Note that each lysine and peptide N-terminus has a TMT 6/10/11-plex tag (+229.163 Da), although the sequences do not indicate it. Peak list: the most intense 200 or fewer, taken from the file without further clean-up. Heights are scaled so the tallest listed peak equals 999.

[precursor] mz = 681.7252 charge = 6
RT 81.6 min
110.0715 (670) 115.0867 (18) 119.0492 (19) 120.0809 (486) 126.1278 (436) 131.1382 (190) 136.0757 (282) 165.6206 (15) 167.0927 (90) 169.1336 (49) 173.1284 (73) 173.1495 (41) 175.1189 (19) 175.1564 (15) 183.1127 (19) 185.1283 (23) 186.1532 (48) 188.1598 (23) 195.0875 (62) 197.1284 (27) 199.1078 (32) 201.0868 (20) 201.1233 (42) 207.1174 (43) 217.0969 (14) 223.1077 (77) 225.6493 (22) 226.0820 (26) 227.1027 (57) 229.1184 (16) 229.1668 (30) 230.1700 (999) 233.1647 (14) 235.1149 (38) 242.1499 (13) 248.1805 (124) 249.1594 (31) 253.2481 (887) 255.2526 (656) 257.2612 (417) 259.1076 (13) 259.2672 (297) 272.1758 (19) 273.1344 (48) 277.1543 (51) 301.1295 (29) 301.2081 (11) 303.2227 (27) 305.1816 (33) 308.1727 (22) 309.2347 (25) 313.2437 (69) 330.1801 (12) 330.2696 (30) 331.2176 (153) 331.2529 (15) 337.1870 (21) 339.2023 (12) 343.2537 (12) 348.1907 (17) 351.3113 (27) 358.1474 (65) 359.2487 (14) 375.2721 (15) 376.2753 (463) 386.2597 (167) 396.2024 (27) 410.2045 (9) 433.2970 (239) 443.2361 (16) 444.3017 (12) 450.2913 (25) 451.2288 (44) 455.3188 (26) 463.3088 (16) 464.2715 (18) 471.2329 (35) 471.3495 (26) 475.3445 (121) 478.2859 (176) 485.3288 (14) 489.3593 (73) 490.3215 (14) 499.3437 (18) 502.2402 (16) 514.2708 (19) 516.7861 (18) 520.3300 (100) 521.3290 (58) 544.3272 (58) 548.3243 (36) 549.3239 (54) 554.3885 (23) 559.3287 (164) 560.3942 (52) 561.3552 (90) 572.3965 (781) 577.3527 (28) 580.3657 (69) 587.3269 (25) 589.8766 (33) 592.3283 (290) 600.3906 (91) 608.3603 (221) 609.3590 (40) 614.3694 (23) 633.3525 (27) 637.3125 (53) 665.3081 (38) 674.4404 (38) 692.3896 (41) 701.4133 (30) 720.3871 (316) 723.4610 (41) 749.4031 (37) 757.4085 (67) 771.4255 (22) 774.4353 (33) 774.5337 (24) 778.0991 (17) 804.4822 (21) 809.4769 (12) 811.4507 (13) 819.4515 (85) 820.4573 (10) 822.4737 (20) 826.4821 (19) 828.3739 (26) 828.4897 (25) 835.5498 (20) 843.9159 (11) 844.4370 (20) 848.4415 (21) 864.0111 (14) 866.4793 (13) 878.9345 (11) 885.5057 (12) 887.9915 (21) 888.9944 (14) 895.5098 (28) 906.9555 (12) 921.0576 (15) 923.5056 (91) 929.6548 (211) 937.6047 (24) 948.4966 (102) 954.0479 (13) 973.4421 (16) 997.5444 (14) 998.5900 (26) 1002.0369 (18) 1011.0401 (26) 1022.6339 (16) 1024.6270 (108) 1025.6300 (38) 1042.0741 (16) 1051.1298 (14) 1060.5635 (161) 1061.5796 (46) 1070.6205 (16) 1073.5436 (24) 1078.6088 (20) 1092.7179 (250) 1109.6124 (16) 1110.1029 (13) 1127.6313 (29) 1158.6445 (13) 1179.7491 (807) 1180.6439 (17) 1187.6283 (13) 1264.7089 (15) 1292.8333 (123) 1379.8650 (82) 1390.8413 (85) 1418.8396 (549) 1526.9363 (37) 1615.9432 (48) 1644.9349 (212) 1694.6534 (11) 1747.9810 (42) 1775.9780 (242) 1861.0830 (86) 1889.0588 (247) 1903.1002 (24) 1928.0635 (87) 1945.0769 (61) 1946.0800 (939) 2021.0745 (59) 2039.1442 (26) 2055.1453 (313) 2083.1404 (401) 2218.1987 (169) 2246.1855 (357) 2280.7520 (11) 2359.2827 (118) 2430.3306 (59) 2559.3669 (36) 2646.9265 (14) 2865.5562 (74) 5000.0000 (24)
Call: TFNQVEIKPEMIGHYLAEFSISYKPVK
Assignment confidence: near certain, 99%
PTMs: only the fixed ones
Calculated mass: 4084.2883 Da
Precursor error: +4.7 ppm
Intensity explained: 66%
Backbone bonds with an ion: 25 of 26
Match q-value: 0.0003
Measured neutral mass: 4084.308 Da
Order taken from the database: P9-E10
Ion assignments: 110.0715 (immonium H); 120.0809 (immonium F); 126.1278 (reporter); 131.1382 (reporter); 136.0757 (immonium Y); 167.0927 (GH-CO internal); 169.1336 (PV-CO internal); 173.1284 (SI-CO internal); 183.1127 (SI-H2O internal); 185.1283 (LA internal); 195.0875 (GH internal); 197.1284 (PV internal); 199.1078 (PE-CO internal); 201.0868 (AE internal); 201.1233 (SI internal); 227.1027 (PE internal); 229.1184 (VE internal); 230.1700 (whole tag); 249.1594 (YL-CO internal); 273.1344 (HY-CO internal); 277.1543 (YL internal); 301.1295 (HY internal); 303.2227 (a1); 308.1727 (IGH internal); 331.2176 (b1); 348.1907 (YLA internal); 359.2487 (y1-NH3); 376.2753 (y1); 450.2913 (a2); 455.3188 (KP internal); 471.2329 (IGHY internal); 471.3495 (IK internal); 475.3445 (y2); 478.2859 (b2); 521.3290 (YK internal); 554.3885 (y3-H2O); 572.3965 (y3); 592.3283 (b3); 600.3906 (EIK internal); 608.3603 (SYK internal); 609.3590 (SYK internal 13C); 665.3081 (PEMIGH internal); 692.3896 (a4); 701.4133 (b8-NH3^2); 720.3871 (b4); 749.4031 (b15^3); 819.4515 (b5); 820.4573 (b5 13C); 828.4897 (y10^2); 864.0111 (y11^2); 929.6548 (y4); 948.4966 (b6); 1042.0741 (b14^2); 1061.5796 (b7); 1070.6205 (y14^2); 1092.7179 (y5); 1179.7491 (y6); 1292.8333 (y7); 1379.8650 (y8); 1390.8413 (a8); 1418.8396 (b8); 1526.9363 (y9); 1644.9349 (b10); 1747.9810 (a11); 1775.9780 (b11); 1889.0588 (b12); 1928.0635 (b13-H2O); 1946.0800 (b13); 2055.1453 (a14); 2083.1404 (b14); 2218.1987 (a15); 2246.1855 (b15); 2359.2827 (b16); 2430.3306 (b17); 2559.3669 (b18)

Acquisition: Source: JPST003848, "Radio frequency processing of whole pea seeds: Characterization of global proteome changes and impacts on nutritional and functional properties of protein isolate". The analysed material came from Lathyrus oleraceus subsp. oleraceus. Recorded for this sample: material: seed protein isolate. Proteolysis: trypsin. The measurements were made on Q Exactive.